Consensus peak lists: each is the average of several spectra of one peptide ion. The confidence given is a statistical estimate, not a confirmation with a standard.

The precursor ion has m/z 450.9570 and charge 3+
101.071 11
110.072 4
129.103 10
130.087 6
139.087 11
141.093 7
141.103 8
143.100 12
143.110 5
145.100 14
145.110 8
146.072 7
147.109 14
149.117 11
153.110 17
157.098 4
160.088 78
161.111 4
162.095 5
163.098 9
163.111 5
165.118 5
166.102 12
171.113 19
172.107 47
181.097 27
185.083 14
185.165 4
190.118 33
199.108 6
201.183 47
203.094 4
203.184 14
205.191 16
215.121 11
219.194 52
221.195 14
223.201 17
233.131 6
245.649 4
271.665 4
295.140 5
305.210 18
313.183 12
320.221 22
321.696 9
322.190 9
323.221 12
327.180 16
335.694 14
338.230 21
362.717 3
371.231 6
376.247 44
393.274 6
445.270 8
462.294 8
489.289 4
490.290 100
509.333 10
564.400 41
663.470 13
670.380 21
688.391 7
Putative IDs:
#1 [iTRAQ8plex]-ANPTVIK[iTRAQ8plex]	99%
PTMs: an iTRAQ 8-plex tag on the N-terminus and an iTRAQ 8-plex tag on K7; Elemental formula: C47[13C]14H107N15[15N]2O16; Explained intensity: 25%; Backbone bonds with an ion: 4 of 6; Species: Escherichia coli; Order taken from the database: P3-T4, I6-K7
Peak assignments:
ion	m/z
tag ion	305.210
b1	376.247
a2	462.294
b2	490.290
y2	564.400
y3	663.470
b4-H2O	670.380
b4	688.391

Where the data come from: The sample was obtained from Escherichia coli. Tandem mass spectra were obtained by HCD.